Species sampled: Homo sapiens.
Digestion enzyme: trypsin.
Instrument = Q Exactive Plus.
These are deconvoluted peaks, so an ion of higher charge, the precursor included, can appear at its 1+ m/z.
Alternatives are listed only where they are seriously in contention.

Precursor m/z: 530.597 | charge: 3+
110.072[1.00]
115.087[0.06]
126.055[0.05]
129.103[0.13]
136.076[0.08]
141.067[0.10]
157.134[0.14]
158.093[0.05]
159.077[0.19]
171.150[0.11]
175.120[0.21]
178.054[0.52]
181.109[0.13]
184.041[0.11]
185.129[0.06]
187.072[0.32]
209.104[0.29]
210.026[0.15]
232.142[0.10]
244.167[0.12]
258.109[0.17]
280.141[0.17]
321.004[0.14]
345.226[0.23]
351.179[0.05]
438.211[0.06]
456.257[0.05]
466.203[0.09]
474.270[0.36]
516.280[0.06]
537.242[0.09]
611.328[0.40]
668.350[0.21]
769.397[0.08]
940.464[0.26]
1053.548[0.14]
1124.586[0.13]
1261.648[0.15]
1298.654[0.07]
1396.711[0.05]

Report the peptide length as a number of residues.
16 amino acid residues.

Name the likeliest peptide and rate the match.
1. GEAAHALGNTGHEIGR 0.99

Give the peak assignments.
110.072 Imm-H, 157.134 internal AL-CO, 158.093 y1-NH3, 159.077 a2, 175.120 y1, 181.109 internal AH-CO, 185.129 internal AL, 187.072 b2, 209.104 internal AH, 232.142 y2, 258.109 b3, 280.141 internal AAH, 345.226 y3, 351.179 internal AAHA, 438.211 a5, 456.257 y4-H2O, 466.203 b5, 474.270 y4, 537.242 b6, 611.328 y5, 668.350 y6, 769.397 y7, 940.464 y9, 1053.548 y10, 1124.586 y11, 1261.648 y12

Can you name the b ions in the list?
b2, b3, b5 and b6.